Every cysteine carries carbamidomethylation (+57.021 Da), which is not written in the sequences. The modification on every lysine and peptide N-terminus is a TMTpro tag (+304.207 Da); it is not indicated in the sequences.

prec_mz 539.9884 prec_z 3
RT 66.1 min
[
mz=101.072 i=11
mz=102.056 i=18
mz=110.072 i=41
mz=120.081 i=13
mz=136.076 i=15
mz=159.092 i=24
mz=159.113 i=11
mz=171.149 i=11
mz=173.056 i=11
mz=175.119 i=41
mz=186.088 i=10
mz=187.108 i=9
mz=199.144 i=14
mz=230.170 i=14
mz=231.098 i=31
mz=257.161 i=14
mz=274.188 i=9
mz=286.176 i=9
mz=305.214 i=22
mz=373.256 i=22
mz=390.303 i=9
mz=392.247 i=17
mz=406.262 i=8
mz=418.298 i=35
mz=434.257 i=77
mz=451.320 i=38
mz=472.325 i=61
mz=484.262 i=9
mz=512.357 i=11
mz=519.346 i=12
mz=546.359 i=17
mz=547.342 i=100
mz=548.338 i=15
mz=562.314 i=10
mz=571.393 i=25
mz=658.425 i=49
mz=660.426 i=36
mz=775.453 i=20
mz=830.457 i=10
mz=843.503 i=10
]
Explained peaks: 175.12: y1 +R | 274.19: y2 +V | 373.26: y3 +V | 472.33: y4 +V | 571.39: y5 +V | 658.43: y6 +S | 843.50: y8 +GQ | 434.26: b1 +E | 547.34: b2 +L | 660.43: b3 +L | 775.45: b4 +N[Deamidated] | 257.16: y2-NH3 | 406.26: a1 | 519.35: a2 | 159.11: internal SV-CO | 171.15: internal VV-CO | 173.06: internal N[Deamidated]G | 186.09: internal GQ | 187.11: internal SV | 199.14: internal VV | 286.18: internal SVV | 101.07: immonium Q | 102.06: immonium E | 305.21: tag ion
Peptide: ELLN[Deamidated]GQSVVVVR - 0.99
Modifications: deamidation on N4
Monoisotopic mass: 1616.9422 Da
Error: +0.7 ppm
Bonds covered: 10 of 11
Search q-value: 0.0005
Protein: Large ribosomal subunit protein uL13y (RPL13AB, Q9LRX8)
Position in protein: 31-42
Protein's organism: Arabidopsis thaliana
Measured neutral mass: 1616.943 Da

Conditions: In terms of species, the sample is from Arabidopsis thaliana. The sample: material: seedlings; medium: MS solid medium. The enzyme used for digestion was trypsin. Recorded with HCD fragmentation (instrument: Q Exactive HF).